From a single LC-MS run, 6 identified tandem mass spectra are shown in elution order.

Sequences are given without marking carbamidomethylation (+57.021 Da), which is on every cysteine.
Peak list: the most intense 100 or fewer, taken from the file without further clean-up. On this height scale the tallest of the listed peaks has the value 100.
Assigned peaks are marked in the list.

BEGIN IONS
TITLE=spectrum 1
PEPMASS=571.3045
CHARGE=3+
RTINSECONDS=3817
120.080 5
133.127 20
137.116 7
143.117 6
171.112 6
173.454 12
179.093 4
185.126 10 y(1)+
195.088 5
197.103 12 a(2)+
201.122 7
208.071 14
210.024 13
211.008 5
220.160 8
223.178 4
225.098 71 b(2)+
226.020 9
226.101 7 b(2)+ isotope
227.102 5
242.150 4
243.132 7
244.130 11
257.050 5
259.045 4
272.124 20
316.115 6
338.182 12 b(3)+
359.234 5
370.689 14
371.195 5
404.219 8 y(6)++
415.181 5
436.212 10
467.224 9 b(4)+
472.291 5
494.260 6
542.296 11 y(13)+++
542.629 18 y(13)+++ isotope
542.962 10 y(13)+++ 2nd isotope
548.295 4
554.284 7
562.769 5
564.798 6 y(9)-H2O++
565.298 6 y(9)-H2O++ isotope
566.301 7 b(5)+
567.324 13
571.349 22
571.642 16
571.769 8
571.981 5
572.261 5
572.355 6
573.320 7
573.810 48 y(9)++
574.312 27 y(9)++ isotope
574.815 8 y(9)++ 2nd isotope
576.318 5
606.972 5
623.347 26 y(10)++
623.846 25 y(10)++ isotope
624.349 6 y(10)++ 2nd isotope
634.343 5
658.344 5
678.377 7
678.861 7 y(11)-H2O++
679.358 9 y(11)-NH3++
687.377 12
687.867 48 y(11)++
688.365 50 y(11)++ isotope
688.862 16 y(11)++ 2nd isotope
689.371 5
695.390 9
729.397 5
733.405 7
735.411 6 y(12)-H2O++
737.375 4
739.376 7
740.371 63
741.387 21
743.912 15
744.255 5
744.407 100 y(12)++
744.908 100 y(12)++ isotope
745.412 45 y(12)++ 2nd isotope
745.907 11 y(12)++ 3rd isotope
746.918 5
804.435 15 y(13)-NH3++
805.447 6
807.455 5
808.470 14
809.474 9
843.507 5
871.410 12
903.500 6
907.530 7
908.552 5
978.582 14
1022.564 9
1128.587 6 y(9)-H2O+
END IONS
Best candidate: SHLEVPLEENVNR[Label:13C(6)15N(4)]R[Label:13C(6)15N(4)]
Estimated confidence: secure
Formula: C59[13C]12H118N16[15N]8O24; Neutral mass: 1710.892 Da; Order not fixed by the main ion series: P6-E8, E9-R13

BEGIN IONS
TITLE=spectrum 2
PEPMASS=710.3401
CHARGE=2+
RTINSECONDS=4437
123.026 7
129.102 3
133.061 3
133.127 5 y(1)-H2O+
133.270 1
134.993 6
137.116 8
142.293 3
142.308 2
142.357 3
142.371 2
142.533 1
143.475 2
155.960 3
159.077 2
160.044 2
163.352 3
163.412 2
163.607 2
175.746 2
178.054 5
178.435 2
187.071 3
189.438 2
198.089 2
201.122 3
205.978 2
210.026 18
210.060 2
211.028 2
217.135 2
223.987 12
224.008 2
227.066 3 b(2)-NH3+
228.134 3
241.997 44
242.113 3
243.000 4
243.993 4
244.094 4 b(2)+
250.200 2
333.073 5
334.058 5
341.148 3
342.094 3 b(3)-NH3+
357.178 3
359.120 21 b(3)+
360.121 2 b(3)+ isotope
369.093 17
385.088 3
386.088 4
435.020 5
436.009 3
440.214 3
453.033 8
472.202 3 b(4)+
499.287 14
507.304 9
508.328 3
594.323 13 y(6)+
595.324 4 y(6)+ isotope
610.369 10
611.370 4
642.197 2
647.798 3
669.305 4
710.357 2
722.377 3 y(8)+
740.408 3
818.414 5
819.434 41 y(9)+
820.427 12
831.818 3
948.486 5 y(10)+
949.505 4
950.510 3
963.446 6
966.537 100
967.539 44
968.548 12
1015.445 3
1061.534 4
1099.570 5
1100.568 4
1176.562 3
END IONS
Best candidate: DQDLEPGAPSMGAK[Label:2H(4)]
Estimated confidence: probable
Formula: C58H90[2H]4N16O23S; Neutral mass: 1418.666 Da; Order not fixed by the main ion series: D1-Q2, G7-A8, P9-K14

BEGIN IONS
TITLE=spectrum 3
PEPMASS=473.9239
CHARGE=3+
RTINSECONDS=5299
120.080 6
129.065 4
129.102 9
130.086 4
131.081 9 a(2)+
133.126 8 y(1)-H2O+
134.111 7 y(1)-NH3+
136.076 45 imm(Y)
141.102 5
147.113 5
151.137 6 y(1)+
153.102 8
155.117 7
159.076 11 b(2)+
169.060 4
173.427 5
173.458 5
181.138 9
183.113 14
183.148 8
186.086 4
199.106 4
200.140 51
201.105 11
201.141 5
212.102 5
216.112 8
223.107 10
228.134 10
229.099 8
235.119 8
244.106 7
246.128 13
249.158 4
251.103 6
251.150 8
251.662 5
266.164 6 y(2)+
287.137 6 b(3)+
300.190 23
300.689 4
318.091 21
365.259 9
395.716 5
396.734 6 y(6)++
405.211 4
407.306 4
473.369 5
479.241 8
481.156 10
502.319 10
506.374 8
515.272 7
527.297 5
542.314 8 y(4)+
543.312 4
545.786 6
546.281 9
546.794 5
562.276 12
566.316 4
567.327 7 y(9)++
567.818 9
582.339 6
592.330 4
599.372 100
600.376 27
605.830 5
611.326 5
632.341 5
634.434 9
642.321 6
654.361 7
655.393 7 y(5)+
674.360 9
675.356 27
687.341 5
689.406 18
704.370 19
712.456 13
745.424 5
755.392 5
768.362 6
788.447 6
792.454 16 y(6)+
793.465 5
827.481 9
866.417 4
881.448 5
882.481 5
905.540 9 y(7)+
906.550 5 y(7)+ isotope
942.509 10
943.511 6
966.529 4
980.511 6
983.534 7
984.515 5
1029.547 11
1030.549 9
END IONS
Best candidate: TGQPMIHIYLDK[Label:2H(4)]
Estimated confidence: probable
Formula: C64H98[2H]4N16O18S; Neutral mass: 1418.750 Da; Order not fixed by the main ion series: T1-G2, P4-M5, Y9-L10

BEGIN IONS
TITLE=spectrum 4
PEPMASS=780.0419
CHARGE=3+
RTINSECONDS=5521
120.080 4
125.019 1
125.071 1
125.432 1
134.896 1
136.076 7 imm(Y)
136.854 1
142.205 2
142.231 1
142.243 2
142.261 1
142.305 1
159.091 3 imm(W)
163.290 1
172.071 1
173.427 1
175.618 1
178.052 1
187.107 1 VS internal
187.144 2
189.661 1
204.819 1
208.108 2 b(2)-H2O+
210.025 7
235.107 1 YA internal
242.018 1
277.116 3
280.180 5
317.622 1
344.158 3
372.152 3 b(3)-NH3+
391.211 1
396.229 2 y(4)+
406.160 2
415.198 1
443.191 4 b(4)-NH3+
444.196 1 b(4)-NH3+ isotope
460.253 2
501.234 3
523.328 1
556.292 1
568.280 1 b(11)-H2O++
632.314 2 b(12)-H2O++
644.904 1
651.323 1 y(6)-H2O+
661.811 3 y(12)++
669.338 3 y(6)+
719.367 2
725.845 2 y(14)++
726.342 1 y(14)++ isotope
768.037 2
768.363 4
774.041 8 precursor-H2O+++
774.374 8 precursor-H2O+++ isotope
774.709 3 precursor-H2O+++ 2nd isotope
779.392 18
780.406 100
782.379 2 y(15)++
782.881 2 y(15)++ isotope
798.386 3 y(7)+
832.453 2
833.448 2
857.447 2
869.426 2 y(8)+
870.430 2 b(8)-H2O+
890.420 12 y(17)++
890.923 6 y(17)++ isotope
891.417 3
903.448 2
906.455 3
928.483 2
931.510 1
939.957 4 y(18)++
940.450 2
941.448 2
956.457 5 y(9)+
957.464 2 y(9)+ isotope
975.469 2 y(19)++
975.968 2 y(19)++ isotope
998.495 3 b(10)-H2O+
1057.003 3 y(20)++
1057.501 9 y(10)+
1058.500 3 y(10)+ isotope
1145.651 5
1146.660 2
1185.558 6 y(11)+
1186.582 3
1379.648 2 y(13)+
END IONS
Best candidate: QPYAVSELAGHQTSAESWGTGR[Label:13C(6)]
Estimated confidence: secure
Formula: C94[13C]6H150N30O35; Neutral mass: 2337.104 Da; Order not fixed by the main ion series: Q1-P2, S6-E7, S17-W18, G19-R22

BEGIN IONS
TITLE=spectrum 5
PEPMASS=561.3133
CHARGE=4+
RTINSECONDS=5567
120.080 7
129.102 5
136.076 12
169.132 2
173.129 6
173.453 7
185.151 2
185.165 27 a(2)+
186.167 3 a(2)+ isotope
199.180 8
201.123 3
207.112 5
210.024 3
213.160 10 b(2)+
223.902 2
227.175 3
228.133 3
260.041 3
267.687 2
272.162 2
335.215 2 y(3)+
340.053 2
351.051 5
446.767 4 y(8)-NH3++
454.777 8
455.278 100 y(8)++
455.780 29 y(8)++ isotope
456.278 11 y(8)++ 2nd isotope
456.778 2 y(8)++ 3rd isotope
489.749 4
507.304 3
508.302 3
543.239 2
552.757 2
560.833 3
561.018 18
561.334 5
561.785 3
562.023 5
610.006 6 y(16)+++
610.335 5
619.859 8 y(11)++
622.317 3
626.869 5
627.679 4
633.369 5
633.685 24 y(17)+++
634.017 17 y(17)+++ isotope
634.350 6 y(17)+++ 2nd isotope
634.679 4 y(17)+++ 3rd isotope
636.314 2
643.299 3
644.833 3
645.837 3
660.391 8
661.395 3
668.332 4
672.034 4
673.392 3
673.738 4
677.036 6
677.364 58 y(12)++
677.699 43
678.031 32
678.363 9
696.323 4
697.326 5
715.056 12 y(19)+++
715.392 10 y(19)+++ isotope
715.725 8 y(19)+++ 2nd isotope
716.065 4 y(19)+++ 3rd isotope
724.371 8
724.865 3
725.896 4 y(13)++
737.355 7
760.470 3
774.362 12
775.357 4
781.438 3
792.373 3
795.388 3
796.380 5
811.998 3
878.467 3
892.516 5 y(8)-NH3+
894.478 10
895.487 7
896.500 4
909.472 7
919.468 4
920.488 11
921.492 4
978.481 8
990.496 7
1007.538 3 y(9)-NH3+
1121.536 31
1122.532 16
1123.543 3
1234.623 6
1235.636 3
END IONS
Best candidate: VLMATNR[Label:13C(6)]PDTLDPALMR[Label:13C(6)]PGR[Label:13C(6)]
Estimated confidence: probable
Formula: C76[13C]18H162N30O28S2; Neutral mass: 2241.224 Da; Order not fixed by the main ion series: T5-R7, T10-D12, P13-R17, P18-R20

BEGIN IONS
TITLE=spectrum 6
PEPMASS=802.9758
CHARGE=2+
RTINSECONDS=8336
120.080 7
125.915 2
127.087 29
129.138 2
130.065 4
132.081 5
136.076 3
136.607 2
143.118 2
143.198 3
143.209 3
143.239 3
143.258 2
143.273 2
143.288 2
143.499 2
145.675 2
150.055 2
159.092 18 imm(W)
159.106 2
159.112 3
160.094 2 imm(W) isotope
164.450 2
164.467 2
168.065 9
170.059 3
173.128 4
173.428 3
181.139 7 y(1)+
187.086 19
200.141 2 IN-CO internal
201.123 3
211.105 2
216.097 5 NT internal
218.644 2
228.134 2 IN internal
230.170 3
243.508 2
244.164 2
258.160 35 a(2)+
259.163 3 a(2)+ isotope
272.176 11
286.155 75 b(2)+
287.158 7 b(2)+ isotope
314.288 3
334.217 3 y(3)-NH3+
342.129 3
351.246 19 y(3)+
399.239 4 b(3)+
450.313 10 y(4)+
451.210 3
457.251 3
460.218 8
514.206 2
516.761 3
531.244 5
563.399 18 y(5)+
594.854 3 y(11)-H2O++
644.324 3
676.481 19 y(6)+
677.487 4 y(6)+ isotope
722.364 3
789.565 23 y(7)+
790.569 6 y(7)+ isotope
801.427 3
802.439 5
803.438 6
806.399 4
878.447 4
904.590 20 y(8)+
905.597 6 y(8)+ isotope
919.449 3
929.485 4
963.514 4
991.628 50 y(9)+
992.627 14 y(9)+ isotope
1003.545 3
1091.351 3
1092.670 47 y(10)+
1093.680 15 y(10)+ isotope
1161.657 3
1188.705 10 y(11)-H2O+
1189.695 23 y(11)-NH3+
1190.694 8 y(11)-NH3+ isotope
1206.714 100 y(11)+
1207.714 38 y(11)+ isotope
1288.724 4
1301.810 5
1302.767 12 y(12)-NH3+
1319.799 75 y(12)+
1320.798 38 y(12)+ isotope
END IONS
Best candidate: VWINTSDIILVGLR[Label:13C(6)]
Estimated confidence: secure
Formula: C68[13C]6H123N19O20; Neutral mass: 1603.937 Da; Order not fixed by the main ion series: V1-W2, G12-L13

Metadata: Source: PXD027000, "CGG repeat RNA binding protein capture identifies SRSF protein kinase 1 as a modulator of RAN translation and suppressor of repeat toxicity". The biological source of the sample is Homo sapiens. Conditions of this sample: strain: HEK293T; material: cells; extract: FLAG pull-down of PP7-tagged RNA. The proteins had been digested by trypsin. Acquired on Orbitrap Fusion with HCD.